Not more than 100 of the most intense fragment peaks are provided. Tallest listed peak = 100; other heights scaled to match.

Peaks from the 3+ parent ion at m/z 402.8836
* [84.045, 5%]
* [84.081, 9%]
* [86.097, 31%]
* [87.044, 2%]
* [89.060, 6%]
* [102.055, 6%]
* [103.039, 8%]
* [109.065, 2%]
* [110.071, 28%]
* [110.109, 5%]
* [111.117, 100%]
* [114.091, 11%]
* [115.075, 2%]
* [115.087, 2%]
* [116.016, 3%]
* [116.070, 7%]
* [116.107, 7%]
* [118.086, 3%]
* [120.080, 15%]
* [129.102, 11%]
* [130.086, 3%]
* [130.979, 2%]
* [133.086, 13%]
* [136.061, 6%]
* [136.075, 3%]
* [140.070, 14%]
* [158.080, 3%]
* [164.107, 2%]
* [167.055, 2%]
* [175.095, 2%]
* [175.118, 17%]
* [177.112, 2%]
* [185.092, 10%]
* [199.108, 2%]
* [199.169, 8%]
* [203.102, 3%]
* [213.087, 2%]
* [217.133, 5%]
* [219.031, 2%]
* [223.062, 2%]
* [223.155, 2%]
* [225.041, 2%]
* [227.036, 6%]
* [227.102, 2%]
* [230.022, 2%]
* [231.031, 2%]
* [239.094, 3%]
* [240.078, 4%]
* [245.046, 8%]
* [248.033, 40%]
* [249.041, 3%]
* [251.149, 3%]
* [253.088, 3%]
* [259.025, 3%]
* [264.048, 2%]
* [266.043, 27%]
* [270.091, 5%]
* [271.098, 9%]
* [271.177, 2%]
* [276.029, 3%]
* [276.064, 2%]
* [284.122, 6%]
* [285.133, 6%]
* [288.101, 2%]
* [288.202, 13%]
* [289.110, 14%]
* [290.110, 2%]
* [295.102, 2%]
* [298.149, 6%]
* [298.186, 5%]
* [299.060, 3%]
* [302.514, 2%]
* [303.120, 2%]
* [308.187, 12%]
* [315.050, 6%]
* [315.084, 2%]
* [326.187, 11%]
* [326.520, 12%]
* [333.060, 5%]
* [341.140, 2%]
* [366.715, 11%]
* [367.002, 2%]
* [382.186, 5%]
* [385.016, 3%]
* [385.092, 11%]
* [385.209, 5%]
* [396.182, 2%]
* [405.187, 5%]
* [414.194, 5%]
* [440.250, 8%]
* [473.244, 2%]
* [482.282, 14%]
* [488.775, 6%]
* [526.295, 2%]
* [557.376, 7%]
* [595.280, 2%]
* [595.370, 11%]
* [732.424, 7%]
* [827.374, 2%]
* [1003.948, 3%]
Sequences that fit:
  ETPFHLGHLR - very strong
Theoretical neutral mass: 1205.6305 Da | Mass error: -1.3 ppm | Explained intensity: 29% | Backbone bonds with an ion: 7 of 9 | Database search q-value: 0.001 | Protein: Flavin prenyltransferase UbiX (ubiX, A0A0H3CD02) | Taxon: Caulobacter vibrioides | Stretches of unproven order: E1-T2, G7-H8
Fragment assignments:
* 84.045 = immonium E-H2O
* 86.097 = immonium L/I
* 102.055 = a1
* 110.071 = immonium H
* 120.080 = immonium F
* 175.118 = y1
* 203.102 = a2
* 213.087 = b2-H2O
* 271.177 = y2-NH3
* 288.202 = y2
* 298.186 = y5²⁺
* 326.187 = y8³⁺
* 326.520 = y8³⁺ isotope
* 366.715 = y6²⁺
* 382.186 = int. PFH
* 440.250 = y7²⁺
* 482.282 = y4
* 488.775 = y8²⁺
* 595.370 = y5
* 732.424 = y6

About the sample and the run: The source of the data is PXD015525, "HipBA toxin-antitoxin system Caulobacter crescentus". The specimen is from Caulobacter vibrioides NA1000. Experimental condition: strain: NA1000; material: cells; genotype: wild type; time: exponential phase; medium: PYE; extract: SCX fraction, IMAC phosphopeptide enrichment. Proteins were cut into peptides with trypsin. The fragmentation method was HCD, and the measurements were made on Q Exactive.